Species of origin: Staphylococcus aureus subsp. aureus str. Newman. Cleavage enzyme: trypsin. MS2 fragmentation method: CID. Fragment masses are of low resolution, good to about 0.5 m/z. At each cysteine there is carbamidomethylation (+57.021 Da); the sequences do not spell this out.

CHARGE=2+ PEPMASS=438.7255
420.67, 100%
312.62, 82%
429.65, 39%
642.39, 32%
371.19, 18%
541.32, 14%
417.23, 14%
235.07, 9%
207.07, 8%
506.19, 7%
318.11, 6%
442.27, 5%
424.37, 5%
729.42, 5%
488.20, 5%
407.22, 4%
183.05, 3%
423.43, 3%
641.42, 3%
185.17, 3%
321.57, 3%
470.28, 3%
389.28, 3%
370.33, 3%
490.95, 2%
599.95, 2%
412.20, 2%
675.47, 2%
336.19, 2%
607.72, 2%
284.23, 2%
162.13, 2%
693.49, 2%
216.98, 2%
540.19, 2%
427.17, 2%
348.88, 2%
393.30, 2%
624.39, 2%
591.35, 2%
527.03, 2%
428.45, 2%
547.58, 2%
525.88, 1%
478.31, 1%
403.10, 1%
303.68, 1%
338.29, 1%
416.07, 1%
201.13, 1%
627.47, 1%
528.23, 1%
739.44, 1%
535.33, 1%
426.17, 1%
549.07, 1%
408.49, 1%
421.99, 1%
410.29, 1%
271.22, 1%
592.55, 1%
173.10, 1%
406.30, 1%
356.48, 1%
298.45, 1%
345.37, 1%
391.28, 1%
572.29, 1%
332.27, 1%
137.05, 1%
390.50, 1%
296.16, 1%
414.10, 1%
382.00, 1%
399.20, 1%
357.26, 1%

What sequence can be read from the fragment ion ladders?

The neutral mass calculated from the precursor m/z 438.7255 and charge 2+ is 875.436 Da.

y ladder, read from the C-terminal end, beginning with water plus a proton (19.018):
y? 185.17: +166.15 = a gap, not read here
y? 371.19: +186.02 = a gap (could be W, or A + D, or E + G, or S + V, in either order)
y? 442.27: +71.08 = A
y? 541.32: +99.05 = V
y? 642.39: +101.07 = T
y? 729.42: +87.03 = S
Beyond the last y ion, up to the whole peptide (MH+): 147.02 = F

The b series is read from the N-terminus and starts from a proton (1.007):
b2 235.07: +234.06 = a gap (could be A + Y, or F + S, or H + P, or M(+15.99) + S, in either order)
b3 336.19: +101.12 = T
b5 506.19: +170.00 = a gap (could be A + V, or G + L/I, in either order)
From the end of the b ladder to the whole peptide (MH+, less water): 352.24 = a gap, not read here

What the steps support is FSTVA[gap 186.02][gap 166.15]; they leave the rest open.

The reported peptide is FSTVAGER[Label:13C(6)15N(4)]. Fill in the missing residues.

- GE: calculated 186.064, observed 186.02
- R[Label:13C(6)15N(4)]: calculated 166.109, observed 166.15
The peptide's calculated mass is 875.438 Da.

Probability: 99%
Explained peaks:
y1: 185.17
a2: 207.07
b2: 235.07
b3-H2O: 318.11
b3: 336.19
y3: 371.19
a4: 407.22
b4-H2O: 417.23
y4-H2O: 424.37
p-H2O 2+: 429.65
y4: 442.27
b5-H2O: 488.20
b5: 506.19
y5: 541.32
y6: 642.39
y7: 729.42